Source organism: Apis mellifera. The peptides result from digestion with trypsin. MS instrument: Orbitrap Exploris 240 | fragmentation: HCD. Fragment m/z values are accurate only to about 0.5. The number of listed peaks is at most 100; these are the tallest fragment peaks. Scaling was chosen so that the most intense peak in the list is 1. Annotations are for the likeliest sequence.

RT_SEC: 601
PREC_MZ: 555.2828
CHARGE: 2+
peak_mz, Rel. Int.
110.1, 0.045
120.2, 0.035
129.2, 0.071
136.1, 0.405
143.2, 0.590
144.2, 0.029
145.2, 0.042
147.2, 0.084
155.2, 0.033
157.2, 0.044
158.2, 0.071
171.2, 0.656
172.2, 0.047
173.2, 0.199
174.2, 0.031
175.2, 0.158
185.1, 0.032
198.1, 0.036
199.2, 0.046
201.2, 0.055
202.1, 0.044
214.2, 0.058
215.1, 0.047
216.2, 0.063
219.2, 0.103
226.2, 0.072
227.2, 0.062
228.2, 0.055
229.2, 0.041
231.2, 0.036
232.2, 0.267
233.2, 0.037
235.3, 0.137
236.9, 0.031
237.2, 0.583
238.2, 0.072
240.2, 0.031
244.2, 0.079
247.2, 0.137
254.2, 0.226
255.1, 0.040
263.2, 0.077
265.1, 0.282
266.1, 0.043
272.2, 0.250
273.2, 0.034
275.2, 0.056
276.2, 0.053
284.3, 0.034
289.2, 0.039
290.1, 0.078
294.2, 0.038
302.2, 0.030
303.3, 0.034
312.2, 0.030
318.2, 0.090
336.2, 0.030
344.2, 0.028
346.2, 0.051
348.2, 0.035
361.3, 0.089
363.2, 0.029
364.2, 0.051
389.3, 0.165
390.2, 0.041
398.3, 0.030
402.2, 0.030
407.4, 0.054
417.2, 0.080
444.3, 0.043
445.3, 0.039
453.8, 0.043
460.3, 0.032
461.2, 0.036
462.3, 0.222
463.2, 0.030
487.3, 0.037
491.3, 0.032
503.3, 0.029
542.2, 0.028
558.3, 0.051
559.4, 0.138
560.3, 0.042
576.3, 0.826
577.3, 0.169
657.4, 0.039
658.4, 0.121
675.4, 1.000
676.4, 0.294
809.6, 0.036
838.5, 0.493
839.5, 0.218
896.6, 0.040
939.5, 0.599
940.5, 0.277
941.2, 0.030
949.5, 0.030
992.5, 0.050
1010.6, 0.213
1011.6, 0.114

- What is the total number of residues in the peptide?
  10 residues in total.

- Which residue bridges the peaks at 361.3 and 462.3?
  The two peaks differ by 101.0; this matches threonine (T), residue mass 101.0.

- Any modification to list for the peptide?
  No, none.

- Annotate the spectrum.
  175.2 (y_1+); 232.2 (y_2+); 361.3 (y_3+); 462.3 (y_4+); 576.3 (y_5+); 675.4 (y_6+); 838.5 (y_7+); 939.5 (y_8+); 1010.6 (y_9+); 171.2 (b_2+); 272.2 (b_3+); 157.2 (y_1-H2O+); 158.2 (y_1-NH3+); 214.2 (y_2-H2O+); 344.2 (y_3-NH3+); 444.3 (y_4-H2O+); 558.3 (y_5-H2O+); 657.4 (y_6-H2O+); 658.4 (y_6-NH3+); 992.5 (y_9-H2O+); 254.2 (b_3-H2O+); 417.2 (b_4-H2O+); 143.2 (a_2+); 244.2 (a_3+); 407.4 (a_4+); 136.1 (imm. Y); 463.2 (y_4+ isotope); 577.3 (y_5+ isotope); 676.4 (y_6+ isotope); 839.5 (y_7+ isotope); 940.5 (y_8+ isotope); 1011.6 (y_9+ isotope)

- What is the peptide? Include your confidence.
  VATYVNTEGR
Posterior probability: 0.99

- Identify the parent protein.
  NADH-ubiquinone oxidoreductase 75 kDa subunit, mitochondrial (Ndufs1, A0A7M6W5S3), residues 598 to 607.